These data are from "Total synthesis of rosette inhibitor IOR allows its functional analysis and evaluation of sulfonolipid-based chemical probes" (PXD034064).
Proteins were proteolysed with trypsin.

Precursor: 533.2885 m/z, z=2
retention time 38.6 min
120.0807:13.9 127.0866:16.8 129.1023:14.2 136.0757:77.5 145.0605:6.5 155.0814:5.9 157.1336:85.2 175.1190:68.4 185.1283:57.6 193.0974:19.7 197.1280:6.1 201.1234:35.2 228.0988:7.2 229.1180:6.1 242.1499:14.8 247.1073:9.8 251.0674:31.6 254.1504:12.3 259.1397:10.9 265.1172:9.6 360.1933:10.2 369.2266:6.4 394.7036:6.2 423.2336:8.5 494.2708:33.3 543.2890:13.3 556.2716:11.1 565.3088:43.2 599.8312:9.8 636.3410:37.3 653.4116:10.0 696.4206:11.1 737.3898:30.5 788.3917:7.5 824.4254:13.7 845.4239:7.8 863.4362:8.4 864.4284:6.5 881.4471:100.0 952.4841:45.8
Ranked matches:
1. LAGSTAAAFTR - 0.99
Modifications: none; Intensity explained: 64%; Cleavages seen: 9 of 10; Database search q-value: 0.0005; Taxon: Salpingoeca rosetta; Observed mass: 1064.562 Da; Residues whose order the peaks leave open: F9-T10
Peak identities: 120.0807 immonium F | 145.0605 int. GS | 157.1336 a2 | 175.1190 y1 | 185.1283 b2 | 242.1499 b3 | 259.1397 y2-NH3 | 360.1933 y7-H2O²⁺ | 423.2336 y3 | 494.2708 y4 | 565.3088 y5 | 636.3410 y6 | 737.3898 y7 | 824.4254 y8 | 863.4362 y9-H2O | 864.4284 y9-NH3 | 881.4471 y9 | 952.4841 y10